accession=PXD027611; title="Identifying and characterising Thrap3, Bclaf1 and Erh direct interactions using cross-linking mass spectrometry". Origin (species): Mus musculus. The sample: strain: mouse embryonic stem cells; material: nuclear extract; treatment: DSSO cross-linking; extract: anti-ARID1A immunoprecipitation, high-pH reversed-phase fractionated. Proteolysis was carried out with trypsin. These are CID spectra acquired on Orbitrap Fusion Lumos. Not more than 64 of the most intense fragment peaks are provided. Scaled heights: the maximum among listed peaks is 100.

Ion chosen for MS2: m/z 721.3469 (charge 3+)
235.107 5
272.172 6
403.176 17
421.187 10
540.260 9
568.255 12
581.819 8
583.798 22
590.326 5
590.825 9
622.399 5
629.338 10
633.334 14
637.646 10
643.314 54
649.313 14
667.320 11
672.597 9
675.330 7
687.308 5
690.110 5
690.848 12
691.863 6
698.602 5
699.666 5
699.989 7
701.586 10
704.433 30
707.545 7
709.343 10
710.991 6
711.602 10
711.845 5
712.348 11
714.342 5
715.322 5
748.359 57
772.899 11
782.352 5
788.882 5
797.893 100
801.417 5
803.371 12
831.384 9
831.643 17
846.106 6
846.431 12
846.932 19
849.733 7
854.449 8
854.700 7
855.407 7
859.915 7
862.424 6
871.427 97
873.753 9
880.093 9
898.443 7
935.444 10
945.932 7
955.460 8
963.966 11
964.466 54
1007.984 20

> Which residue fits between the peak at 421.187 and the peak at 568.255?
The step is 147.068; phenylalanine (F) has residue mass 147.068 and matches it.

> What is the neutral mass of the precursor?
2161.019 Da, where the mass equals 3 times (m/z − 1.00728).

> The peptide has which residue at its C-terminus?
Arginine, i.e. R.

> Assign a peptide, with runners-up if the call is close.
  FSWFVDDVEVHTAQTQPR [near certain]

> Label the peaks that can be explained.
b(2)	235.107
y(2)	272.172
b(3)-H2O	403.176
b(3)	421.187
a(4)	540.260
b(4)	568.255
y(10)²⁺	583.798
y(5)	629.338
y(11)²⁺	633.334
y(16)³⁺	643.314
b(5)-H2O	649.313
b(5)	667.320
y(12)²⁺	690.848
y(13)²⁺	748.359
b(6)	782.352
y(14)-H2O²⁺	788.882
y(14)²⁺	797.893
y(7)	801.417
b(14)²⁺	831.384
y(15)-H2O²⁺	862.424
y(15)²⁺	871.427
b(16)²⁺	945.932
y(16)-H2O²⁺	955.460
y(16)²⁺	964.466
y(17)²⁺	1007.984